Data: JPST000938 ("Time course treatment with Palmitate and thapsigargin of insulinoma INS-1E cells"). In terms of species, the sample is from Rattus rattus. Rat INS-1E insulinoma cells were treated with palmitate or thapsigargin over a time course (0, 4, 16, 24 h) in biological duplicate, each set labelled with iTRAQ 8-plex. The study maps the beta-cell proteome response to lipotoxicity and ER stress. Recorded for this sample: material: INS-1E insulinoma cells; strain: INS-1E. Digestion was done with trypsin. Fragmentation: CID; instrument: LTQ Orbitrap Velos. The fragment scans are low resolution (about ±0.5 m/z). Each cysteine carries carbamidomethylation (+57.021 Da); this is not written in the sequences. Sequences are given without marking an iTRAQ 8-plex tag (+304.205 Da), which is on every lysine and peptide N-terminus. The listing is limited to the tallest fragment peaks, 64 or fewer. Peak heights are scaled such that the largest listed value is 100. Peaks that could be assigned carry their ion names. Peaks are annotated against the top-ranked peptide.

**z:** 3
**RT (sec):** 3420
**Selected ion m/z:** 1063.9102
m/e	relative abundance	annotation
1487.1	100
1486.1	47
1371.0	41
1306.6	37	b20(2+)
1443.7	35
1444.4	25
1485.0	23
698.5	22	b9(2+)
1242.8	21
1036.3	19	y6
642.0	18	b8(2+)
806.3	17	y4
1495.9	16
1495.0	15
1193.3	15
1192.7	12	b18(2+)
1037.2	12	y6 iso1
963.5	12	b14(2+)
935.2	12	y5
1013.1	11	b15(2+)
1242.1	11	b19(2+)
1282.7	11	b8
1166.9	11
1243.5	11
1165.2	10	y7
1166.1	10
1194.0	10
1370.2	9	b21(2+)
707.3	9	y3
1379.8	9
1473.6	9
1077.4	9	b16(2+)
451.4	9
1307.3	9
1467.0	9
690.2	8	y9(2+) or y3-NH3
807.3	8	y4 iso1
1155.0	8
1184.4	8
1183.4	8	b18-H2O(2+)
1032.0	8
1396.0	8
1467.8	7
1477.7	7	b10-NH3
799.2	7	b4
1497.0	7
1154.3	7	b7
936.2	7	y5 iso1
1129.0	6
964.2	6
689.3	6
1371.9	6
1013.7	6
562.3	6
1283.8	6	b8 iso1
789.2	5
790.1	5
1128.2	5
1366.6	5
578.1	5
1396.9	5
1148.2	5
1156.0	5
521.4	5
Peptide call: LHEDELLQLVTQSDVETEVQQK, probability 99%
Modifications: only the fixed ones
Formula: C124[13C]14H229N35[15N]2O48
Calculated monoisotopic mass: 3188.7026 Da
Error: +1.9 ppm
Share of listed intensity explained: 34%
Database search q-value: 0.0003
Measured neutral mass: 3188.709 Da